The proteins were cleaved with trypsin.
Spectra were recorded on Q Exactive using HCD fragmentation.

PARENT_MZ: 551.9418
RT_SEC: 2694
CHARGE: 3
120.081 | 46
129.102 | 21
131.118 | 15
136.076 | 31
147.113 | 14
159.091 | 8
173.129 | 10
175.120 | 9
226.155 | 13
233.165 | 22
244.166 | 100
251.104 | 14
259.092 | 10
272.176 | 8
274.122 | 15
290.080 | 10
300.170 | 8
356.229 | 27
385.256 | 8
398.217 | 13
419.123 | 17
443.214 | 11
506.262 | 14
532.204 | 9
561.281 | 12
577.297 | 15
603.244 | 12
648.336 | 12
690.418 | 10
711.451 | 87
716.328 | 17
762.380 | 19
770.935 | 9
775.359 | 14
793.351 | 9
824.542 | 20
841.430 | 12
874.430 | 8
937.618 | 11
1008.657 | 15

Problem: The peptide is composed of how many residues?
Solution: Number of residues: 14.

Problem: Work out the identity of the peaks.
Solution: y1 +K at 147.113; y2 +P at 244.166; y4 +FD at 506.262; y5 +A at 577.297; y6 +A at 648.336; y7 +N at 762.380; b3 +LFH at 398.217; b4 +Y at 561.281; y1-H2O at 129.102; y2-H2O at 226.155; b6-H2O at 775.359; b7-H2O at 874.430; a2 at 233.165; F immonium at 120.081; Y immonium at 136.076

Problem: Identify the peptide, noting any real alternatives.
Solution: LFHYMTVNAAFDPK (99%)
Probably mixed in: IC(cam)EEIAIIPTKPLR (3+), giving y1 at 175.120; b2 at 274.122; y3 at 385.256; b4 at 532.204; y6 at 711.451; b6 at 716.328; y8 at 937.618; y9 at 1008.657